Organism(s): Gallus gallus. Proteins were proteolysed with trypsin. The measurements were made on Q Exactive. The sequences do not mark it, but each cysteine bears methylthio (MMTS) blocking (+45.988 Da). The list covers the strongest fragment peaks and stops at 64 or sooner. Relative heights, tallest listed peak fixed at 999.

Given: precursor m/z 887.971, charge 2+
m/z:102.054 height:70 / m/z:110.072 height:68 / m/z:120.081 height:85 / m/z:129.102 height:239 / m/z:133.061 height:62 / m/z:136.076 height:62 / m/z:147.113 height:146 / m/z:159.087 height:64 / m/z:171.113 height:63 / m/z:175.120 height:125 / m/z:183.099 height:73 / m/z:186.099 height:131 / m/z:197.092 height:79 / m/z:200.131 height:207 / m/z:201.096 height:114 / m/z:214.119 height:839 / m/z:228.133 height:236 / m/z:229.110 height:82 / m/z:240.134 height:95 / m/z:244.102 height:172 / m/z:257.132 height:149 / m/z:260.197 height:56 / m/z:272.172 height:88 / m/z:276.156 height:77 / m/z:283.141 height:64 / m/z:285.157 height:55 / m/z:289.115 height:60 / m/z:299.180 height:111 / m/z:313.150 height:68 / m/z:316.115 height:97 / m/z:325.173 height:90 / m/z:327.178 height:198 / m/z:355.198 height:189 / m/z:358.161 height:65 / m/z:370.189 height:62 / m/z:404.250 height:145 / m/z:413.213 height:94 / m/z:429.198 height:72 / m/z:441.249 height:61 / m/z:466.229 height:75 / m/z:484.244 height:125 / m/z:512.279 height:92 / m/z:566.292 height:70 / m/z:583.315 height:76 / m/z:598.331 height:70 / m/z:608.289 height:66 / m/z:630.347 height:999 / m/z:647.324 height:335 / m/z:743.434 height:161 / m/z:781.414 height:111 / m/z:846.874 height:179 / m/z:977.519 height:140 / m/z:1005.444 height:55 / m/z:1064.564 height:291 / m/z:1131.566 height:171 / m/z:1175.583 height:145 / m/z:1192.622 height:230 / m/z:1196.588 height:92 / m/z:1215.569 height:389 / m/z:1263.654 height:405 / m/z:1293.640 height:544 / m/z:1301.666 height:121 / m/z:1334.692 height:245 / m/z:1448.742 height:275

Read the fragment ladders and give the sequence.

For the precursor at m/z 887.971 in charge state 2+, the neutral mass is 1773.927 Da.

Beginning at water plus a proton (19.018), read the y ions from the C-terminus:
y1 147.113: +128.095 = K
y2 276.156: +129.043 = E
y3 404.250: +128.094 = K
y5 630.347: +226.097 = maybe E + P; order not shown
y6 743.434: +113.087 = L/I
y8 977.519: +234.085 = maybe A + Y, or F + S, or M(+15.99) + S; order not shown
y9 1064.564: +87.045 = S
y10 1192.622: +128.058 = Q
y11 1263.654: +71.032 = A
y12 1334.692: +71.038 = A
y13 1448.742: +114.050 = N
From the final y ion to the whole peptide (MH+): 326.19 = an unassigned stretch

b ions in order from the N-terminus, measured from a proton (1.007):
b2 214.119: +213.112 = maybe G + R, or N + V; order not shown
b4 441.249: +227.130 = maybe A + R, or L/I + N, or Q + V; order not shown
b5 512.279: +71.030 = A
b6 583.315: +71.036 = A

Given the precursor mass, the b ion at 214.119 and the y ion at 1448.742 break bonds that are 113.08 apart: L/I

These singly charged ions give only part of the sequence: {213.112}LNAAQS{234.085}L{226.097}KEK. L = Leu or Ile.

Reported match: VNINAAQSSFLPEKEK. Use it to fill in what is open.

- VN: calculated 213.111, observed 213.112
- SF: calculated 234.100, observed 234.085
- PE: calculated 226.095, observed 226.097
Its calculated mass is 1773.926 Da, and the precursor gives 1773.927.

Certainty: 99%
Annotated peaks:
mz,ion
147.113,y1
276.156,y2
404.250,y3
630.347,y5
743.434,y6
977.519,y8
1064.564,y9
1192.622,y10
1263.654,y11
1334.692,y12
1448.742,y13
781.414,y14++
214.119,b2
441.249,b4
512.279,b5
583.315,b6
129.102,y1-H2O
1175.583,y10-NH3
197.092,b2-NH3
566.292,b6-NH3
228.133,int NI
355.198,int PEK
413.213,int NINA
484.244,int PEKE
102.054,Imm-E
120.081,Imm-F